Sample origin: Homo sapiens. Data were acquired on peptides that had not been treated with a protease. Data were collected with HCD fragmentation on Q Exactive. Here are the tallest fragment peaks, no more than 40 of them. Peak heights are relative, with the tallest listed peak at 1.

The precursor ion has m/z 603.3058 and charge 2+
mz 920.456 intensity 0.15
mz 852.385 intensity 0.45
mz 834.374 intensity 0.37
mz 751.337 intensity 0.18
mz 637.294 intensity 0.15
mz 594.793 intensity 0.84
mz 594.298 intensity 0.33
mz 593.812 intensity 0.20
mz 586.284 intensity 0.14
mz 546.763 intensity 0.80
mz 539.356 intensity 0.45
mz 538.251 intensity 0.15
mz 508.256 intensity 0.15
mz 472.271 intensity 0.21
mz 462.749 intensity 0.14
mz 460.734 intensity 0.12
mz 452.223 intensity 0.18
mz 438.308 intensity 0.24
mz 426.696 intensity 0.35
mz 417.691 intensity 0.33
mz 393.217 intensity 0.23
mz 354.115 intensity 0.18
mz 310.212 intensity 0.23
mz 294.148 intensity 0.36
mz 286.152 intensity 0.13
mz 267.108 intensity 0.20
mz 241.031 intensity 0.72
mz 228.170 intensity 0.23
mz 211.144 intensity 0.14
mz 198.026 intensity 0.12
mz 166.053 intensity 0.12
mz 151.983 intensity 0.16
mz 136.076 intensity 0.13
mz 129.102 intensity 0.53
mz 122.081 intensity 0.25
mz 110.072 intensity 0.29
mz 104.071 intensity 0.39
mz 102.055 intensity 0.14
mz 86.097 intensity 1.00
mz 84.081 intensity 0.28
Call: REFRGQENGL 30%
Observed mass: 1204.597 Da
Marked peaks:
mz,ion
86.097,Imm-L/I
594.793,precursor-17^2
594.298,precursor-18^2
452.223,b7^2
920.456,y8
102.055,Imm-E
286.152,b2
460.734,y8^2